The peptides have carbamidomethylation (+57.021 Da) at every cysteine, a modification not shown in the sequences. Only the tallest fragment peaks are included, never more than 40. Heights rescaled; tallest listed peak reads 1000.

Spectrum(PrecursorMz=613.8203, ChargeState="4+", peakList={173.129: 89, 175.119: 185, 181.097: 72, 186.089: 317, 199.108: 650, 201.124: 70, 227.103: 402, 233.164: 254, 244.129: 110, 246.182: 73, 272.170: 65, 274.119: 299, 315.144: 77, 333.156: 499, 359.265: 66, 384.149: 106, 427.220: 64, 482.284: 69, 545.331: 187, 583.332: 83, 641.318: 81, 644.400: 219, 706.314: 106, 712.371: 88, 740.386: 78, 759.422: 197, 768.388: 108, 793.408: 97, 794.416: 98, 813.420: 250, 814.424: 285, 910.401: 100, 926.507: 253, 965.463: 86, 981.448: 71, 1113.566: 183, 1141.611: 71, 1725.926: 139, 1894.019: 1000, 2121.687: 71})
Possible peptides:
1. NAFPEPAASSRPVFEAHVADLVK | highly likely, 90%
PTMs: none
Formula: C111H170N30O33
Calculated mass: 2451.2547 Da
Explained intensity: 35%
Bonds covered: 8 of 22
Order not fixed by the main ion series: N1-A2, P4-E5, P6-A7, A8-H17, A19-D20, V22-K23
Annotation:
186.089  b2
246.182  y2
315.144  b3-H2O
333.156  b3
359.265  y3
545.331  y5
644.400  y6
1725.926  y16
1894.019  y18

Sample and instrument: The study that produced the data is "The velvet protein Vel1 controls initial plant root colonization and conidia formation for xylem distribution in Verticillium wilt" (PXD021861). Sample species: Verticillium dahliae JR2. Sample conditions: strain: JR2; material: mycelium; medium: potato dextrose medium; time: 72 h growth; extract: GFP-Trap affinity pull-down. Proteins were subjected to digestion with trypsin. Mass spectrometer: Q Exactive HF. Processing: isotope clusters collapsed and converted to charge 1; other peaks left as measured.